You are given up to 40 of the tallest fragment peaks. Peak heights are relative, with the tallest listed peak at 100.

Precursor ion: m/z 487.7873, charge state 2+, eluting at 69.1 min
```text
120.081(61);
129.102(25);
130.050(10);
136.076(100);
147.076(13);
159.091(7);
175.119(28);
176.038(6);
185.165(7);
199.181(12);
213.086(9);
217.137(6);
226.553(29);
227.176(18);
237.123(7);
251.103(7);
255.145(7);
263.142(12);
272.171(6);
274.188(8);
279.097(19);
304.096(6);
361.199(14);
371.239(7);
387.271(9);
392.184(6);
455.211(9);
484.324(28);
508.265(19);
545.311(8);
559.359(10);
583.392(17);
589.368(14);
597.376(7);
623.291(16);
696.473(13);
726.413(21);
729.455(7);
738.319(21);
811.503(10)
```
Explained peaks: 175.12: y1 +R | 272.17: y2 +P | 371.24: y3 +V | 484.32: y4 +L | 583.39: y5 +V | 696.47: y6 +L | 811.50: y7 +D | 279.10: b2 +YD | 392.18: b3 +L | 255.15: y2-NH3 | 251.10: a2 | 136.08: imm(Y)
ID: YDLVLVPR - high, 99%
Elemental formula: C46H75N11O12
Error: +0.4 ppm
Explained intensity: 39%
Bond coverage: 7 of 7
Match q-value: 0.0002
Measured neutral mass: 973.560 Da
Order not fixed by the main ion series: none
Apparently also in the isolation window: VVRIEEFTTLVR, 3+, precursor 487.95. Ions: 274.19: y2 | 387.27: y3 | 589.37: y5 | 597.38: b5 | 726.41: b6

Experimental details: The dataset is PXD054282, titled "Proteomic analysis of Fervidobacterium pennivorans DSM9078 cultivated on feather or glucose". The origin of the sample is Fervidobacterium pennivorans DSM 9078. Sample details: strain: DSM 9078; genome: CP003260. Peptides were produced with trypsin as the protease. The data come from Orbitrap Exploris 480.